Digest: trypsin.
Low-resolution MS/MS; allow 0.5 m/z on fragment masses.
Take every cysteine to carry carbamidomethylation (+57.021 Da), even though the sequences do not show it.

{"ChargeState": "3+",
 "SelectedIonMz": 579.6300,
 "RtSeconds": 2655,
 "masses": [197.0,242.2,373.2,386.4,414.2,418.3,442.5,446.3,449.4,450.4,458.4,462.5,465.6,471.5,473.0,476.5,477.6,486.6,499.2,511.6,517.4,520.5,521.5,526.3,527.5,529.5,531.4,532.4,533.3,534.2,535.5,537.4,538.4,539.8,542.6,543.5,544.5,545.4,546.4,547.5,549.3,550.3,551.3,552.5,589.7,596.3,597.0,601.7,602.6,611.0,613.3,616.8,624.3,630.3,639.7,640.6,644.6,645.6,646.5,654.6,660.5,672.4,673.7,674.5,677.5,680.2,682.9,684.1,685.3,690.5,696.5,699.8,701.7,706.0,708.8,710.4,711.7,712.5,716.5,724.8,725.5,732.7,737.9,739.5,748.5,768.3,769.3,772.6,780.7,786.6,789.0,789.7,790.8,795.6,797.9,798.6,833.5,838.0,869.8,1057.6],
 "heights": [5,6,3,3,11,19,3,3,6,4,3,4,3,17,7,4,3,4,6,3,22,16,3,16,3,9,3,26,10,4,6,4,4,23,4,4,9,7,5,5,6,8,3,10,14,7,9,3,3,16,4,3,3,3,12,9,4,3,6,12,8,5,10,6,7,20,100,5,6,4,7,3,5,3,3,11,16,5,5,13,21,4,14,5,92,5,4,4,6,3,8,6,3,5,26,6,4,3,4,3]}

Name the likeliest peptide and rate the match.
AAVMGELNRDYVTAAR (99%)

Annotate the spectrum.
418.3 → y4
517.4 → y5
795.6 → y7
589.7 → y10++
654.6 → y11++
682.9 → y12++
748.5 → y13++
797.9 → y14++
532.4 → y14+++
242.2 → b3
373.2 → b4
672.4 → b7
1057.6 → b10
529.5 → b10++
611.0 → b11++
660.5 → b12++
789.0 → y14-H2O++
520.5 → b10-H2O++

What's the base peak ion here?
For m/z 682.9, the assignment is y12++: the last 12 residues (GELNRDYVTAAR), charge 2+.

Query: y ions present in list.
y4, y5, y7, y10, y11, y12, y13 and y14.

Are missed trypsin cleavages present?
The chain stayed uncut after R9, which makes 1.

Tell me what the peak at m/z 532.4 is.
You are looking at y14+++ at m/z 532.4, which corresponds to the last 14 residues (VMGELNRDYVTAAR), charge 3+.